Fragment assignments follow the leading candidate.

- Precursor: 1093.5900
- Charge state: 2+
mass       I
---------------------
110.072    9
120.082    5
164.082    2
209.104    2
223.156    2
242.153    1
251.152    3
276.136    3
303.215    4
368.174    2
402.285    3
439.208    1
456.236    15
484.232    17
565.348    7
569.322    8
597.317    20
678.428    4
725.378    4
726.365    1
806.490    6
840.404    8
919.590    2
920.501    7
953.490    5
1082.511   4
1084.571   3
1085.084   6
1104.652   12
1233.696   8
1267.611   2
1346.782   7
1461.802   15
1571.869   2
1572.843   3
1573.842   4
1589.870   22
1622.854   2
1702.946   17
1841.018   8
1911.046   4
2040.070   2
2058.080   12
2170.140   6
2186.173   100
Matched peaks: 110.07 H immonium | 120.08 F immonium | 209.10 AH internal | 223.16 HL-CO internal | 251.15 HL internal | 276.14 b3 | 303.22 y2 | 402.29 y3 | 456.24 a5 | 484.23 b5 | 565.35 y4 | 569.32 a6 | 597.32 b6 | 678.43 y5 | 725.38 b7 | 806.49 y6 | 840.40 b8 | 919.59 y7 | 920.50 y15^2 | 953.49 b9 | 1082.51 b10 | 1084.57 precursor-H2O^2 | 1085.08 precursor-NH3^2 | 1104.65 y9 | 1233.70 y10 | 1267.61 b12 | 1346.78 y11 | 1461.80 y12 | 1571.87 y13-H2O | 1572.84 y13-NH3 | 1573.84 y13-NH3+i | 1589.87 y13 | 1702.95 y14 | 1911.05 y16 | 2040.07 b18 | 2186.17 precursor
Assignment: AGFAHLQDLEGQIQIYVRK
Confidence: confident, 99%
Modified residues: none | Formula: C99H156N28O28 | Mass error: +0.5 ppm | Matched intensity: 91% | Residues whose order the peaks leave open: A1-F3, G11-Q12

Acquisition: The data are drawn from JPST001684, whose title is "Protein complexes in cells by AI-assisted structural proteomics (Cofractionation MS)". The sample analysed here came from Bacillus subtilis subsp. subtilis str. 168. Sample details: strain: 168. The peptides result from digestion with trypsin. What were the spectra measured on? Q Exactive.